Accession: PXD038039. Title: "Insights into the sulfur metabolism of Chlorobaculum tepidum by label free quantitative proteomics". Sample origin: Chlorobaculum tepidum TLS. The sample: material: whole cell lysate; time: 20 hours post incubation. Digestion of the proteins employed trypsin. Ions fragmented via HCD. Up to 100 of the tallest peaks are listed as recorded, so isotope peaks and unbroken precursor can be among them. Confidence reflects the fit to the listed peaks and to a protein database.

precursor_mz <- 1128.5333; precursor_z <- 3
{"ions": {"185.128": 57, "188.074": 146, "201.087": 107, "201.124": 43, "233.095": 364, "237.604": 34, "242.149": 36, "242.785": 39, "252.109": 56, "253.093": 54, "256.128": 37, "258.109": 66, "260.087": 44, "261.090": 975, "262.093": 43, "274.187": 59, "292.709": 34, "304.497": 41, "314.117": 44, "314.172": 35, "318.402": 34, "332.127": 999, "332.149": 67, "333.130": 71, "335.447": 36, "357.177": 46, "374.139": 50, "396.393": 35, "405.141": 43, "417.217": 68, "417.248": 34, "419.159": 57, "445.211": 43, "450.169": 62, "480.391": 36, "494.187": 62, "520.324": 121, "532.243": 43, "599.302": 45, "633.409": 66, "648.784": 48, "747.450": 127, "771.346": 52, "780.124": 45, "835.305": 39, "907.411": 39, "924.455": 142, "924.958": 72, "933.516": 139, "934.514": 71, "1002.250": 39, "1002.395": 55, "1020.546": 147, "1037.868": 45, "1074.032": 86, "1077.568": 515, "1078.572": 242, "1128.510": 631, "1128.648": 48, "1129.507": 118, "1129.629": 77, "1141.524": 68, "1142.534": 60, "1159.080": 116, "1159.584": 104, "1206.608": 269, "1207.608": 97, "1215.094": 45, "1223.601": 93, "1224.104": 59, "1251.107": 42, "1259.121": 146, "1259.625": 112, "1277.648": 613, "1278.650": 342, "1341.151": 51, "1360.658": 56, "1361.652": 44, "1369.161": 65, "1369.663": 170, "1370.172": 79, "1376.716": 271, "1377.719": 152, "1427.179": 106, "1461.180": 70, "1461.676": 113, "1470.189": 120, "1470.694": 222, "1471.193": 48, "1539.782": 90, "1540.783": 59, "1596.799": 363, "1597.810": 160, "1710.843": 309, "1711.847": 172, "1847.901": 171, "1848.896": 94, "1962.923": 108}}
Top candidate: MEALSDGYAEGLALDHNGYVAEGSGENIFVVR, probability 0.99
Mods: none
Theoretical neutral mass: 3382.5776 Da
Bond coverage: 24 of 31
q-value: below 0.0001
Protein: Branched-chain-amino-acid aminotransferase (ilvE, Q8KC21)
Organism: Chlorobaculum tepidum
Residues the ladder does not order: M1-E2, G7-Y8, G11-L12, A13-L14, G25-E26, F29-V30, V31-R32
Matched peaks: 274.19 -> y2; 520.32 -> y4; 633.41 -> y5; 747.45 -> y6; 933.52 -> y8; 1020.55 -> y9; 1077.57 -> y10; 1206.61 -> y11; 1277.65 -> y12; 1376.72 -> y13; 1539.78 -> y14; 1596.80 -> y15; 1710.84 -> y16; 1847.90 -> y17; 924.46 -> y17++; 1962.92 -> y18; 1074.03 -> y20++; 1159.08 -> y22++; 1223.60 -> y23++; 1259.12 -> y24++; 1369.16 -> y26++; 1470.19 -> y28++; 261.09 -> b2; 332.13 -> b3; 445.21 -> b4; 532.24 -> b5; 1215.09 -> y23-NH3++; 1360.66 -> y26-NH3++; 1461.18 -> y28-H2O++; 314.12 -> b3-H2O; 233.10 -> a2; 417.22 -> a4; 185.13 -> internal-AL; 201.09 -> internal-EA; 201.12 -> internal-LS; 242.15 -> internal-GLA; 252.11 -> internal-HN; 253.09 -> internal-DH; 258.11 -> internal-AEG; 260.09 -> internal-SDG; 314.17 -> internal-EAL; 357.18 -> internal-ENI; 262.09 -> b2 isotope; 333.13 -> b3 isotope; 924.96 -> y17++ isotope; 934.51 -> y8 isotope; 1078.57 -> y10 isotope; 1159.58 -> y22++ isotope; 1207.61 -> y11 isotope; 1224.10 -> y23++ isotope; 1259.63 -> y24++ isotope; 1278.65 -> y12 isotope; 1369.66 -> y26++ isotope; 1370.17 -> y26++ 2nd isotope; 1377.72 -> y13 isotope; 1461.68 -> y28-H2O++ isotope; 1470.69 -> y28++ isotope; 1471.19 -> y28++ 2nd isotope; 1540.78 -> y14 isotope; 1597.81 -> y15 isotope; 1711.85 -> y16 isotope; 1848.90 -> y17 isotope